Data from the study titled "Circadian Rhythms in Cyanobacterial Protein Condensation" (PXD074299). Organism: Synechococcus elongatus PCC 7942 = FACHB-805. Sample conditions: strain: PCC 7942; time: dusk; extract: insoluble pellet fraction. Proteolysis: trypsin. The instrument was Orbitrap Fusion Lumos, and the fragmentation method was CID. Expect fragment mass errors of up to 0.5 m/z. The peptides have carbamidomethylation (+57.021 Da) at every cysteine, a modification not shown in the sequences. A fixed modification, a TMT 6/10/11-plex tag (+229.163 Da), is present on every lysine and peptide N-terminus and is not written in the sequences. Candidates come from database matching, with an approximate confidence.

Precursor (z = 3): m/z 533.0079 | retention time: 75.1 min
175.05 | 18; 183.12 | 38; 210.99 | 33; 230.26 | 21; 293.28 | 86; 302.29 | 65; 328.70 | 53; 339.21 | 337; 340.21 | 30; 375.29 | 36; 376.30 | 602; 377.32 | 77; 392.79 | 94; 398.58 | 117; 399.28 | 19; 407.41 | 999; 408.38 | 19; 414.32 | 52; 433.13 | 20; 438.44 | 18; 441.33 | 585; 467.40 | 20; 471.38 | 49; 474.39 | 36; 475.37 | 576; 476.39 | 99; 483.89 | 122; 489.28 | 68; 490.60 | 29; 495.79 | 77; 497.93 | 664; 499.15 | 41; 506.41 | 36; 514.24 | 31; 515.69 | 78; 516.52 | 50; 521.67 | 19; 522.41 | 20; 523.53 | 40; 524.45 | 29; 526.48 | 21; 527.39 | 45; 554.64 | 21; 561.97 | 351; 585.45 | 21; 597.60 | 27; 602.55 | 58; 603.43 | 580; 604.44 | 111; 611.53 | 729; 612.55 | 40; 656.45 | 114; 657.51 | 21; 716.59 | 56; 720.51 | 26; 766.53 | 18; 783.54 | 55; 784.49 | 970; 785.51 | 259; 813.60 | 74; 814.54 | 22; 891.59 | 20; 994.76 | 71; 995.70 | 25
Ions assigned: 302.29 is y(3) 2+, 376.30 is y(1), 377.32 is y(1) 13C, 392.79 is b(5) 2+, 407.41 is y(5) 2+, 414.32 is b(2), 441.33 is b(6) 2+, 471.38 is y(6) 2+, 475.37 is y(2), 476.39 is y(2) 13C, 497.93 is b(7) 2+, 527.39 is b(3), 561.97 is b(8) 2+, 585.45 is y(3)-H2O, 603.43 is y(3), 604.44 is y(3) 13C, 611.53 is b(9) 2+, 656.45 is b(4), 657.51 is b(4) 13C, 716.59 is y(4), 784.49 is b(5), 785.51 is b(5) 13C, 813.60 is y(5), 814.54 is y(5) 13C, 994.76 is b(7), 995.70 is b(7) 13C
Peptide candidates:
  ALLEQPLQVK [0.99]
PTMs: only the fixed ones | Formula: C68[13C]8H131N15[15N]2O19 | Calculated monoisotopic mass: 1596.0016 Da | Precursor error: +0.2 ppm | Share of listed intensity explained: 80% | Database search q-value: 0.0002 | Species: Synechococcus elongatus | Measured neutral mass: 1596.002 Da | Order not fixed by the main ion series: A1-L2